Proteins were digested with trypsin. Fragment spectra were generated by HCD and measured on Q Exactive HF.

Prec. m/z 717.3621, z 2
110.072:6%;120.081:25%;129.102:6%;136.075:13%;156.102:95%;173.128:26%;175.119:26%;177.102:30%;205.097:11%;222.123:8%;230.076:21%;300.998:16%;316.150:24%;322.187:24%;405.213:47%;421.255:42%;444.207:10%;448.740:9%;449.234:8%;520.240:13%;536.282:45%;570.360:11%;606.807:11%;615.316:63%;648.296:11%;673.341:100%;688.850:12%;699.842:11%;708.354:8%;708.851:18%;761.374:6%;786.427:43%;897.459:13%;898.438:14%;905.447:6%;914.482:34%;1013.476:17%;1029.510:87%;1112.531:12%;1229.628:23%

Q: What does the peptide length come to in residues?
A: It contains 11 residues.

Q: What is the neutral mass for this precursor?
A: Taking the proton mass 1.00728 off the m/z and then multiplying by 2 gives 1432.710 Da.

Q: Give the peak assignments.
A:
  175.119 y1
  322.187 y2
  421.255 y3
  536.282 y4
  673.341 y5
  786.427 y6
  914.482 y7
  1029.510 y8
  1229.628 y9
  615.316 y9++
  688.850 y10++
  205.097 b2
  405.213 b3
  520.240 b4
  648.296 b5
  761.374 b6
  898.438 b7
  1013.476 b8
  1112.531 b9
  897.459 y7-NH3
  448.740 y7-H2O++
  449.234 y7-NH3++
  606.807 y9-NH3++
  177.102 a2
  708.354 prec-H2O++
  708.851 prec-NH3++
  316.150 K[Lactyl]D internal
  444.207 K[Lactyl]DQ internal
  110.072 imm(H)
  120.081 imm(F)

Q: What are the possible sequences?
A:
#1 GFK[Lactyl]DQIHDVFR: strong

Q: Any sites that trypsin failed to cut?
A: It has none.

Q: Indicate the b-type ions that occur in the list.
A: b2, b3, b4, b5, b6, b7, b8 and b9.

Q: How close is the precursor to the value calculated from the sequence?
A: m/z calculated: 717.3622. Resulting error: -0.2 ppm.

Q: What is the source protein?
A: Eukaryotic initiation factor 4A (LOC113204731, A0A6J1S974, Frankliniella occidentalis), residues 217 to 227; it is shared, with other genes numbering 1.